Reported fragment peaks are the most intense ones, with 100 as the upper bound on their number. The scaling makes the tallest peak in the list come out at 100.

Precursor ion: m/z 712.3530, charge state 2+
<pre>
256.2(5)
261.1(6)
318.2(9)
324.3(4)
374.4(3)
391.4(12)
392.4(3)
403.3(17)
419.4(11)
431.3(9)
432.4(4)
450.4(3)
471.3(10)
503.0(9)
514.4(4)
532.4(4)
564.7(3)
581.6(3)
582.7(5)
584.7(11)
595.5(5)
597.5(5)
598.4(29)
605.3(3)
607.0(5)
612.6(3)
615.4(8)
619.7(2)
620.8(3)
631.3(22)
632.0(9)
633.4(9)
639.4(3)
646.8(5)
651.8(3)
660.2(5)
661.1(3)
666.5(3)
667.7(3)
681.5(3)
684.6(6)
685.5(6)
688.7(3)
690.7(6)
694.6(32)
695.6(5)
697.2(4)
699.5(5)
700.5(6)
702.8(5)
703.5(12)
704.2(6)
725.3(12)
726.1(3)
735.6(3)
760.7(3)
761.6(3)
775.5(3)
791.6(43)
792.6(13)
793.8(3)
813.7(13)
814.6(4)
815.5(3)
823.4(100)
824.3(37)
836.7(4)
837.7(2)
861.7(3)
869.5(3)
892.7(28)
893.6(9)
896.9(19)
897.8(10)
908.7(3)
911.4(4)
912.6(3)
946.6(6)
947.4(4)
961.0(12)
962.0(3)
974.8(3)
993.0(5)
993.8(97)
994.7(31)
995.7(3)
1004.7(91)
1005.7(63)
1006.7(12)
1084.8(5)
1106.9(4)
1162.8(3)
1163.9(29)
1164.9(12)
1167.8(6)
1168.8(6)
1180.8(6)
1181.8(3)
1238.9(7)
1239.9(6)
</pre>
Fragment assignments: b3 (318.2) | a4 (403.3) | b4 (431.3) | y4 (432.4) | b5-H2O (514.4) | b5 (532.4) | y5 (595.5) | b6-H2O (615.4) | b6 (633.4) | y6 (694.6) | y6 M+1 (695.6) | precursor-H2O^2+ (703.5) | y7 (791.6) | y7 M+1 (792.6) | y8 (892.7) | y8 M+1 (893.6) | y9 (993.8) | y9 M+1 (994.7) | b11-H2O (1162.8) | y11 (1163.9) | y11 M+1 (1164.9) | b11 (1180.8) | b11 M+1 (1181.8)
Interpretation: MEGITTPVYGMPK
Estimated confidence: 99%
Lower-ranked matches: none
Modifications: none | Monoisotopic mass: 1422.6887 Da | Precursor error: +1.9 ppm | Backbone bonds with an ion: 9 of 12 | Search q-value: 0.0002 | From protein: indole-3-pyruvate monooxygenase (SELMODRAFT_116690, D8SH56) | Position in protein: 591-603 | Protein's organism: Selaginella moellendorffii | Observed mass: 1422.691 Da

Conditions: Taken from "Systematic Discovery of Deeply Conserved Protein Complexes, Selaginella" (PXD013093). The sample was taken from Selaginella moellendorffii. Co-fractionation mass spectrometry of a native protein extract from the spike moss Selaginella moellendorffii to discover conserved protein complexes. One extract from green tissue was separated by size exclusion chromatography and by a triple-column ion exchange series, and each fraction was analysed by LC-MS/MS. Sample conditions: run type: fraction series; material: green tissue; extract: native protein extract, size exclusion chromatography; fraction: SEC fraction 23. Digest: trypsin. Which instrument? Orbitrap Fusion Lumos. Fragments were measured at unit resolution, so match them within 0.5 m/z.